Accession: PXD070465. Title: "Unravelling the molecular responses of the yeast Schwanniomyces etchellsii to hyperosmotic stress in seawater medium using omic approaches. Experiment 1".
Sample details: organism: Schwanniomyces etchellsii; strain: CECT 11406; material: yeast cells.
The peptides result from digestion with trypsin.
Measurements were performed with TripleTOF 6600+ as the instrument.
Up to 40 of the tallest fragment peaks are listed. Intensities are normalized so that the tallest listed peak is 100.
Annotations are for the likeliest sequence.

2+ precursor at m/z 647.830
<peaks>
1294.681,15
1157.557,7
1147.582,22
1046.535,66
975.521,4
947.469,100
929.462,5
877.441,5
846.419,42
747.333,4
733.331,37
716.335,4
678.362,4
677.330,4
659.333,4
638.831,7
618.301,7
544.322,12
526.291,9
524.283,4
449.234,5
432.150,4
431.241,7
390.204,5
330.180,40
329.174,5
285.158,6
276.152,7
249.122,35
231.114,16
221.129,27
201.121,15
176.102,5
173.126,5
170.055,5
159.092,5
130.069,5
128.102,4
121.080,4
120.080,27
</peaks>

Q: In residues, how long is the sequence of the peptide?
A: Its length is 11 residues.

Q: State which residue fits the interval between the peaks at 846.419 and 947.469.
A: A difference of 101.050 is observed; it matches threonine (T), residue mass 101.048.

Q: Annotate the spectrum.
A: y2 +EK (276.152) | y3 +N (390.204) | y5 +EV (618.301) | y6 +D (733.331) | y7 +L (846.419) | y8 +T (947.469) | y9 +V (1046.535) | y10 +T (1147.582) | b2 +FT (249.122) | b4 +VT (449.234) | y8-H2O (929.462) | b2-H2O (231.114) | b3-H2O (330.180) | b5-H2O (544.322) | b6-H2O (659.333) | a2 (221.129) | precursor-H2O 2+ (638.831) | TV-CO internal (173.126) | TV internal (201.121) | immonium F (120.080)

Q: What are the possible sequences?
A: FTVTLDEVNEK
Confidence in the match: 0.99

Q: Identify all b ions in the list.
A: b2 and b4.

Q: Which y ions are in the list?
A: y2, y3, y5, y6, y7, y8, y9 and y10.

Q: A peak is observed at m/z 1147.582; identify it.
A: It is y10 at m/z 1147.582: the last 10 residues (TVTLDEVNEK), charge 1+.

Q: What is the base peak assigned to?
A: m/z 947.469 is y8: the last 8 residues (TLDEVNEK), charge 1+.